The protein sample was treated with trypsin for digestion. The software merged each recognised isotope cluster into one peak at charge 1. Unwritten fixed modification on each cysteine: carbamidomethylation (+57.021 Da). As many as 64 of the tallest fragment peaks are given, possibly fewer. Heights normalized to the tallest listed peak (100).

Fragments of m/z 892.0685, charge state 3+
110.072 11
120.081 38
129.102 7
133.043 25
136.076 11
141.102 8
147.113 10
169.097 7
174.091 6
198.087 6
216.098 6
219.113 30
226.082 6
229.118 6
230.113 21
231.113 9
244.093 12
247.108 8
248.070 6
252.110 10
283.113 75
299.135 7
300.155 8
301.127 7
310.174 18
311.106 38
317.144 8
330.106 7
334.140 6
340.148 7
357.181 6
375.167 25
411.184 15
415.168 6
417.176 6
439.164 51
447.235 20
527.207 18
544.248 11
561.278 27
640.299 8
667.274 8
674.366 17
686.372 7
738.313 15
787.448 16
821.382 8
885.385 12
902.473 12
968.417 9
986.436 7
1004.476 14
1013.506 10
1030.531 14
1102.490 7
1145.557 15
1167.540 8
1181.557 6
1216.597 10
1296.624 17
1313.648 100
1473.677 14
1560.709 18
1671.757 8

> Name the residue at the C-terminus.
Residue: lysine (K).

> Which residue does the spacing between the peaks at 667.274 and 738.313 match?
The residue mass of alanine (A) is 71.037, which matches the gap of 71.039.

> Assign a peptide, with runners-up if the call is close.
M[Oxidation]YQLDAFTQSCPADQDIINHYK (prob. 99%)

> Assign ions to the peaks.
110.072 = imm H, 120.081 = imm F, 129.102 = y(1)-H2O+, 133.043 = imm C(cam), 136.076 = imm Y, 141.102 = internal-PA-CO, 147.113 = y(1)+, 169.097 = internal-PA, 198.087 = internal-QS-H2O, 216.098 = internal-QS, 219.113 = internal-AF, 229.118 = internal-LD, 230.113 = internal-TQ, 244.093 = internal-DQ, 247.108 = b(2)-CH4SO+, 248.070 = internal-SC, 252.110 = internal-NH, 283.113 = a(2)+, 299.135 = internal-TQS-H2O, 300.155 = internal-LDA, 310.174 = y(2)+, 311.106 = b(2)+, 317.144 = internal-TQS, 334.140 = internal-DAF, 375.167 = b(3)-CH4SO+, 439.164 = b(3)+, 447.235 = y(3)+, 527.207 = internal-PADQD, 544.248 = y(4)-NH3+, 561.278 = y(4)+, 667.274 = b(5)+, 674.366 = y(5)+, 738.313 = b(6)+, 787.448 = y(6)+, 821.382 = b(7)-CH4SO+, 885.385 = b(7)+, 902.473 = y(7)+, 968.417 = b(8)-H2O+, 986.436 = b(8)+, 1013.506 = y(8)-NH3+, 1030.531 = y(8)+, 1145.557 = y(9)+, 1216.597 = y(10)+, 1296.624 = y(11)-NH3+, 1313.648 = y(11)+, 1473.677 = y(12)+, 1560.709 = y(13)+, 1671.757 = y(14)-NH3+

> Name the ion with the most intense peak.
It is y(11)+ at m/z 1313.648: the last 11 residues (PADQDIINHYK), charge 1+.

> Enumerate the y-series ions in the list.
y1, y2, y3, y4, y5, y6, y7, y8, y9, y10, y11, y12 and y13.

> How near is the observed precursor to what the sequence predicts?
Calculation gives m/z 892.0686, hence an error of -0.1 ppm.

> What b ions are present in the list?
b2, b3, b5, b6, b7 and b8.